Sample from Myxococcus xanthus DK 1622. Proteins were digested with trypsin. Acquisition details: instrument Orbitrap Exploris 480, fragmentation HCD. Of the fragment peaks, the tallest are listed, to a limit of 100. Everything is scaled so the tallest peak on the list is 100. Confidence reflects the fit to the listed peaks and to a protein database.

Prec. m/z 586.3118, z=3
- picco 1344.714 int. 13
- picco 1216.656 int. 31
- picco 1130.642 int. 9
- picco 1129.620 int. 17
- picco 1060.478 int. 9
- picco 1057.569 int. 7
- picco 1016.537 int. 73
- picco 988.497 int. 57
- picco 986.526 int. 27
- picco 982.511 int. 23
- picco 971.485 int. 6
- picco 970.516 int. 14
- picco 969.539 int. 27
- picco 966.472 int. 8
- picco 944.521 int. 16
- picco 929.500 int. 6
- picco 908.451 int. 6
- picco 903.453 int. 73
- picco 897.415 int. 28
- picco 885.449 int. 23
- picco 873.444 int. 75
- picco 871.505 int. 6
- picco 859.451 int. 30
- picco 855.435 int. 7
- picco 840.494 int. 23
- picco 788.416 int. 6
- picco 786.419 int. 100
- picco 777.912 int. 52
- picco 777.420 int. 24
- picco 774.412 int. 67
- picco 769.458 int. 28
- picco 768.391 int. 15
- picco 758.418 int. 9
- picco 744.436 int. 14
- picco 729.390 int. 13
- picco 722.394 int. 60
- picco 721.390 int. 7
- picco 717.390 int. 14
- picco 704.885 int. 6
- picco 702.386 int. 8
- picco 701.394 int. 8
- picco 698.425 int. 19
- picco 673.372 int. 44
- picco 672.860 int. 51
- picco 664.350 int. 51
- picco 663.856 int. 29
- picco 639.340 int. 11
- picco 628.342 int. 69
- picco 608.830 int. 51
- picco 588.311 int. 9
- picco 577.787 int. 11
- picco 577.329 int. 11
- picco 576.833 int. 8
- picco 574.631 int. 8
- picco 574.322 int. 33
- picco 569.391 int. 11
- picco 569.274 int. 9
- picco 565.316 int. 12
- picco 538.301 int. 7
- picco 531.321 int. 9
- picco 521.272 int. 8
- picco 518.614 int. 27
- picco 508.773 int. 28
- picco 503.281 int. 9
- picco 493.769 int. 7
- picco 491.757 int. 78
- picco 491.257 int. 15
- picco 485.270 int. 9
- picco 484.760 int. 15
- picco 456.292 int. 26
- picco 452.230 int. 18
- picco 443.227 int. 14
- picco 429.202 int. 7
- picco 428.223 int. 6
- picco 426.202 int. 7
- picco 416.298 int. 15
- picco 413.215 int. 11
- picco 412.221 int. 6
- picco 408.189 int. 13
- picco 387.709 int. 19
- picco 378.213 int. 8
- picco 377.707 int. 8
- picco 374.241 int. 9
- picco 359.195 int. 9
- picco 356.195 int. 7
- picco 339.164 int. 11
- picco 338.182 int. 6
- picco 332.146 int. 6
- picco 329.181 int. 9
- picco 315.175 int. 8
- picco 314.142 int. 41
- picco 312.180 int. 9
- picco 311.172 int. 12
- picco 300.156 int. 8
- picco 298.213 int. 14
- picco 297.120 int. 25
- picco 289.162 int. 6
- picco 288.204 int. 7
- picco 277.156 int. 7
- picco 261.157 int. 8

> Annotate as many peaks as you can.
m/z 288.204: y2
m/z 297.120: b3-17
m/z 300.156: internal IEG
m/z 311.172: internal QSI-18
m/z 329.181: internal QSI
m/z 356.195: internal QQV
m/z 359.195: y6^2
m/z 387.709: y7^2
m/z 413.215: b4
m/z 416.298: y3
m/z 443.227: y8-18^2
m/z 452.230: y8^2
m/z 508.773: y9^2
m/z 531.321: y4
m/z 565.316: y10^2
m/z 608.830: y11^2
m/z 663.856: y12-18^2
m/z 664.350: y12-17^2
m/z 672.860: y12^2
m/z 717.390: y6
m/z 722.394: y13^2
m/z 774.412: y7
m/z 777.420: y14-18^2
m/z 777.912: y14-17^2
m/z 786.419: y14^2
m/z 885.449: y8-18
m/z 903.453: y8
m/z 1016.537: y9
m/z 1129.620: y10
m/z 1216.656: y11
m/z 1344.714: y12

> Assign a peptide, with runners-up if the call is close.
GQQVQSIIEGGEDKLR (0.99)

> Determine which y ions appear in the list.
y2, y3, y4, y6, y7, y8, y9, y10, y11, y12, y13 and y14.

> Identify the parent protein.
AsmA family protein (MXAN_0182, Q1DFV8), residues 842 to 857.

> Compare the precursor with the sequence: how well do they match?
Theoretical m/z = 586.3111, thus error = +1.2 ppm.